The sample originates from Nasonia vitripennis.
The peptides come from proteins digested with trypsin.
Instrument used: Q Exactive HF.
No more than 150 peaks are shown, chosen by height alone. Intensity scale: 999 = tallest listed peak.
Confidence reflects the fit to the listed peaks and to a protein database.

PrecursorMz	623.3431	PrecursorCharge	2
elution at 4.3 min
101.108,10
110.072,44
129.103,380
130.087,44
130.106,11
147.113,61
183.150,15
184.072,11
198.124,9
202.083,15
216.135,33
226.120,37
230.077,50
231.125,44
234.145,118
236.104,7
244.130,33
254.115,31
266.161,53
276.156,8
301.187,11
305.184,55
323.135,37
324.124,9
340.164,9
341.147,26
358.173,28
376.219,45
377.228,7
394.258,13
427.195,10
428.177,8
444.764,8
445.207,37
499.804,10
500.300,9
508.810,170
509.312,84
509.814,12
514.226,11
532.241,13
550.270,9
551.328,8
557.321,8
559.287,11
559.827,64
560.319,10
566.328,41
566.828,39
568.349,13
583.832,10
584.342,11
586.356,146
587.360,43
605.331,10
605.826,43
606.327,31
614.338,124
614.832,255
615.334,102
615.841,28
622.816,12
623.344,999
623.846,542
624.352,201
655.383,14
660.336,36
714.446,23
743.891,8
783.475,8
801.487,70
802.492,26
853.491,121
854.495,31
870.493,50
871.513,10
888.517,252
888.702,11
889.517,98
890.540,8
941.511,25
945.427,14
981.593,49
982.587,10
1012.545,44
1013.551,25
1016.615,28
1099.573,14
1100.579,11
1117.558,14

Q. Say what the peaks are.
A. 147.113 [y1 +K] | 234.145 [y2 +S] | 305.184 [y3 +A] | 376.219 [y4 +A] | 586.356 [y6 +PI] | 714.446 [y7 +K] | 801.487 [y8 +S] | 888.517 [y9 +S] | 444.764 [y9^2] | 1016.615 [y10 +K] | 508.810 [y10^2] | 566.328 [y11^2 +D] | 230.077 [b2 +ND] | 358.173 [b3 +K] | 445.207 [b4 +S] | 532.241 [b5 +S] | 660.336 [b6 +K] | 941.511 [b9 +PIA] | 1012.545 [b10 +A] | 1099.573 [b11 +S] | 129.103 [y1-18] | 130.087 [y1-17] | 216.135 [y2-18] | 568.349 [y6-18] | 783.475 [y8-18] | 870.493 [y9-18] | 499.804 [y10-18^2] | 557.321 [y11-18^2] | 340.164 [b3-18] | 341.147 [b3-17] | 427.195 [b4-18] | 428.177 [b4-17] | 514.226 [b5-18] | 202.083 [a2] | 614.338 [p-18^2] | 614.832 [p-17^2] | 623.344 [p^2] | 244.130 [int. DK] | 101.108 [Imm-K] | 130.106 [y1-18 13C] | 509.312 [y10^2 13C] | 509.814 [y10^2 13C2] | 566.828 [y11^2 13C] | 587.360 [y6 13C] | 615.334 [p-17^2 13C] | 615.841 [p-17^2 13C2] | 623.846 [p^2 13C] | 624.352 [p^2 13C2] | 802.492 [y8 13C] | 889.517 [y9 13C] | 1013.551 [b10 13C] | 1100.579 [b11 13C]

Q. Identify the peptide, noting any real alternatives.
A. NDKSSKPIAASK
Chance of being right: 99%